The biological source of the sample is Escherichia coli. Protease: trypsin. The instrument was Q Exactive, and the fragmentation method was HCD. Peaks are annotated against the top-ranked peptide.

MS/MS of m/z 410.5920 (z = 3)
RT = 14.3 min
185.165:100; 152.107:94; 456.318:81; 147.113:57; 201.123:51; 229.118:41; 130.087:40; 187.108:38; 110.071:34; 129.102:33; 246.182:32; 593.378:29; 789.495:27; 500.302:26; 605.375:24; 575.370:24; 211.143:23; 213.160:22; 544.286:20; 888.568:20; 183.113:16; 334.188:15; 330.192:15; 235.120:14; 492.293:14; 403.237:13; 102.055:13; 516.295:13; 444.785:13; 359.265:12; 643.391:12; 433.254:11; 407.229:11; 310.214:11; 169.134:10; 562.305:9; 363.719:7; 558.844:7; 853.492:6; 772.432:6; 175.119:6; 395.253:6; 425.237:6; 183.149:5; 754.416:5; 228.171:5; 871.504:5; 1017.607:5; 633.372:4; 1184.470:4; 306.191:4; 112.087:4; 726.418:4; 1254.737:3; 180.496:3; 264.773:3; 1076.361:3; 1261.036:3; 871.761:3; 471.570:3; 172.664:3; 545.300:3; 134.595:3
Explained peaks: 147.113 y1 +K, 246.182 y2 +V, 359.265 y3 +L, 456.318 y4 +P, 593.378 y5 +H, 789.495 y6 +K[Crotonyl], 395.253 y6++, 888.568 y7 +V, 444.785 y7++, 1017.607 y8 +E, 558.844 y9++ +V, 213.160 b2 +IV, 871.504 b7, 129.102 y1-H2O, 130.087 y1-NH3, 228.171 y2-H2O, 500.302 y8-H2O++, 853.492 b7-H2O, 185.165 a2, 183.149 internal-PL-CO, 201.123 internal-VE-CO, 211.143 internal-PL, 229.118 internal-VE, 235.120 internal-HP, 306.191 internal-K[Crotonyl]H-CO, 310.214 internal-PLV, 334.188 internal-K[Crotonyl]H, 407.229 internal-EVK[Crotonyl]-H2O, 425.237 internal-EVK[Crotonyl], 433.254 internal-VK[Crotonyl]H, 102.055 immonium E, 110.071 immonium H
Top hit: IVEVK[Crotonyl]HPLVK, secure, 99%
Mods: crotonylation on K5; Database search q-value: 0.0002; From protein: Uracil phosphoribosyltransferase (upp, P0A8F2); Protein positions: 3-12; Protein's organism: Escherichia coli; Precursor neutral mass: 1228.754 Da; Order not shown by the fragments: none